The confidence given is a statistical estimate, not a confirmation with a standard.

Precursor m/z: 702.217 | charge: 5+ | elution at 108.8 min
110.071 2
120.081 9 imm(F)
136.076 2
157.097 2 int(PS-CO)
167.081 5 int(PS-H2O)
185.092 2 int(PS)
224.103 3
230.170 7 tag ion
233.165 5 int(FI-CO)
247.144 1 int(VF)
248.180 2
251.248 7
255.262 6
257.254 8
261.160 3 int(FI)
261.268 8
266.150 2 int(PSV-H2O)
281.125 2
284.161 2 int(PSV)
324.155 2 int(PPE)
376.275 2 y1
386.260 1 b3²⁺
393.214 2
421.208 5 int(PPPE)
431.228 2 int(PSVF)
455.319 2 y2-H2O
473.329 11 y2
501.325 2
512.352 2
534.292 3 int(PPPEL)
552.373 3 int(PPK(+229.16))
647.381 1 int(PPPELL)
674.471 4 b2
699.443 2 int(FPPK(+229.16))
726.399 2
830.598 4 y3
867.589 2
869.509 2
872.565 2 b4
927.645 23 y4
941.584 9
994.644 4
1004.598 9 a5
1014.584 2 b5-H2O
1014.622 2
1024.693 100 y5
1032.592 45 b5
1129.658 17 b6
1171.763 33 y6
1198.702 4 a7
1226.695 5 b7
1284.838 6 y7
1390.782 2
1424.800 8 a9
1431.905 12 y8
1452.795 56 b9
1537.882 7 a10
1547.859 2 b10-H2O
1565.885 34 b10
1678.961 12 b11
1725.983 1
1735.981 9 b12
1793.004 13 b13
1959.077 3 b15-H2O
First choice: (+229.16)-SK(+229.16)PTC(+57.02)PPPELLGGPSVFIFPPK(+229.16)PK(+229.16) (confidence 0.99)
Monoisotopic mass: 3506.0546 Da; Intensity explained: 88%; Bonds covered: 19 of 23; Observed mass: 3506.049 Da; Stretches of unproven order: S1-K2, P8-E9, P14-V16

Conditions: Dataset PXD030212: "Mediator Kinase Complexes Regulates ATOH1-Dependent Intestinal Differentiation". Sample from Mus musculus. The proteins had been digested by trypsin. Note that the instrument was Orbitrap Exploris 480.